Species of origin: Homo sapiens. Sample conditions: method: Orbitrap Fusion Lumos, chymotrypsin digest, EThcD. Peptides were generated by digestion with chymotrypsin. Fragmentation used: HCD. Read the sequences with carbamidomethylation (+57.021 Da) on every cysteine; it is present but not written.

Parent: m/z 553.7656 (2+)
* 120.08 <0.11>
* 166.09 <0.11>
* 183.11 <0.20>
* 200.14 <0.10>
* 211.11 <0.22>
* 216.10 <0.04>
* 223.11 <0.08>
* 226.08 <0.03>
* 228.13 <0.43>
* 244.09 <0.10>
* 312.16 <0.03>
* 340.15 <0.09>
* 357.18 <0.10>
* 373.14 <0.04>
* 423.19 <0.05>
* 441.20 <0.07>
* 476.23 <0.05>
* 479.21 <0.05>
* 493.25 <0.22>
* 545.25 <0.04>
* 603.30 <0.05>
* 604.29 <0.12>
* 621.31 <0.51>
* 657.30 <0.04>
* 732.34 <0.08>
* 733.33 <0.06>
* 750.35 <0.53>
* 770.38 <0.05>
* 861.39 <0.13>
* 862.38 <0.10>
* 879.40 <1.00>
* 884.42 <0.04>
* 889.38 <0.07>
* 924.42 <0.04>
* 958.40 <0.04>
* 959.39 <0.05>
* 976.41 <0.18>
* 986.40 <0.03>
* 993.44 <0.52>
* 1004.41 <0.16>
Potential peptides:
#1 LNEEQRNGF	very strong, 99%
Elemental formula: C46H71N15O17; Cleavages seen: 8 of 8; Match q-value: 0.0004; Protein: Immunoglobulin G-binding protein A (spa, P38507); Species: Staphylococcus aureus
Assigned peaks:
ion	m/z
y1+ +F	166.09
y2+ +G	223.11
y4+ +RN	493.25
y5+ +Q	621.31
y6+ +E	750.35
y7+ +E	879.40
y8+ +N	993.44
b2+ +LN	228.13
b3+ +E	357.18
b6+ +EQR	770.38
b7+ +N	884.42
y4-NH3+	476.23
y5-NH3+	604.29
y6-H2O+	732.34
y6-NH3+	733.33
y7-H2O+	861.39
y7-NH3+	862.38
y8-NH3+	976.41
b2-NH3+	211.11
b3-NH3+	340.15
b8-NH3+	924.42
a2+	200.14
precursor-NH3++	545.25
int. NE-CO	216.10
int. NE-H2O	226.08
int. NE	244.09
int. NEE	373.14
imm. F	120.08